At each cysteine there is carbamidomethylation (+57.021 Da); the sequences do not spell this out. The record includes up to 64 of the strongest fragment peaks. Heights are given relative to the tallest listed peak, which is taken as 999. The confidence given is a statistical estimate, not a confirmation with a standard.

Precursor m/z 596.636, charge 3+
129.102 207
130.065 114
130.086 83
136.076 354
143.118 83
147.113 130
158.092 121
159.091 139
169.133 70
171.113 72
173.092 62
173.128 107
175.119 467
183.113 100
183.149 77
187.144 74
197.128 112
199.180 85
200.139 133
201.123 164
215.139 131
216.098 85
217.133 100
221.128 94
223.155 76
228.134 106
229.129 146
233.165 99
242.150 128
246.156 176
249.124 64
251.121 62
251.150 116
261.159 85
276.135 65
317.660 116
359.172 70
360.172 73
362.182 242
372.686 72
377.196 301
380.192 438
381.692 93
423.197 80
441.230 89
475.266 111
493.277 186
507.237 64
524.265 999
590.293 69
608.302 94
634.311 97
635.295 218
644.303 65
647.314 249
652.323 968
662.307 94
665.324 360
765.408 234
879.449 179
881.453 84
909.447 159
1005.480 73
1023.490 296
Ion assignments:
175.119 y1
246.156 y2
377.196 y3
524.265 y4
652.323 y5
765.408 y6
879.449 y7
380.192 b3
493.277 b4
608.302 b5
665.324 b6
381.692 b7^2
909.447 b8
1023.490 b9
158.092 y1-NH3
229.129 y2-NH3
360.172 y3-NH3
507.237 y4-NH3
635.295 y5-NH3
362.182 b3-H2O
475.266 b4-H2O
590.293 b5-H2O
647.314 b6-H2O
372.686 b7-H2O^2
1005.480 b9-H2O
215.139 a2
881.453 a8
200.139 int(NI-CO)
223.155 int(LH-CO)
228.134 int(NI)
242.150 int(IQ)
251.150 int(LH)
276.135 int(QF)
359.172 int(PFN)
423.197 int(HIN[Deamidated]G)
Potential peptides:
1. ELHIN[Deamidated]GPFNIQFMAR | confident
Mods: deamidation on N5; Calculated monoisotopic mass: 1786.8825 Da; Backbone bonds with an ion: 12 of 14; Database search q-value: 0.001; Precursor neutral mass: 1786.886 Da

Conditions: Enzyme used for proteolysis: trypsin. Precursors were fragmented using HCD; instrument: Q Exactive.